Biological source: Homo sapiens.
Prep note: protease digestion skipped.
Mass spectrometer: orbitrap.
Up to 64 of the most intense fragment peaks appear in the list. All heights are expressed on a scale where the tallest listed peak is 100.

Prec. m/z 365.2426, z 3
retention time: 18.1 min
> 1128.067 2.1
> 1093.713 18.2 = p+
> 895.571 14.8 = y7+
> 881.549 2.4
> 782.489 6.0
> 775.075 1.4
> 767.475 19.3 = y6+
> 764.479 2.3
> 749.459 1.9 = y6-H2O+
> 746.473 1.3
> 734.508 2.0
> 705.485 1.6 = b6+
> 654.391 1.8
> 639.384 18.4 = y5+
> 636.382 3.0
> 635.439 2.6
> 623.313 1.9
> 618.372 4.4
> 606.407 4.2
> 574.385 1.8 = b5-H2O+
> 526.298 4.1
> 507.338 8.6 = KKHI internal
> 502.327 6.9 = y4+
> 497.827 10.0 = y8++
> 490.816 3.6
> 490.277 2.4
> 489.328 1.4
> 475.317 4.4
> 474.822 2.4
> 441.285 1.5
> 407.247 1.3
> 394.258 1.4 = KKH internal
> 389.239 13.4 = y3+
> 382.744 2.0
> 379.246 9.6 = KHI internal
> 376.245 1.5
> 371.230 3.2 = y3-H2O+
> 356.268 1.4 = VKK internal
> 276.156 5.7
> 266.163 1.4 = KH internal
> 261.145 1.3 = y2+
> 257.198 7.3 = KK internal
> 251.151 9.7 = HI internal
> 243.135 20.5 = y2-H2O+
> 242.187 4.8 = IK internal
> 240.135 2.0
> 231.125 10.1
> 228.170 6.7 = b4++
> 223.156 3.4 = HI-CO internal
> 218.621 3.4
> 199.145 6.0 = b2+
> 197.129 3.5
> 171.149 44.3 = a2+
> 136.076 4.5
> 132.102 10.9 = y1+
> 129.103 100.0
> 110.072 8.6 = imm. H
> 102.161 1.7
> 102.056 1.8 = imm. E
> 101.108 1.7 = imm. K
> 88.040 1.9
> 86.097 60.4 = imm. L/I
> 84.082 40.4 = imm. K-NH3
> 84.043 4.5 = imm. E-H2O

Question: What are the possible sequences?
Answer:
1. VVKKHIKEL (confidence 99%)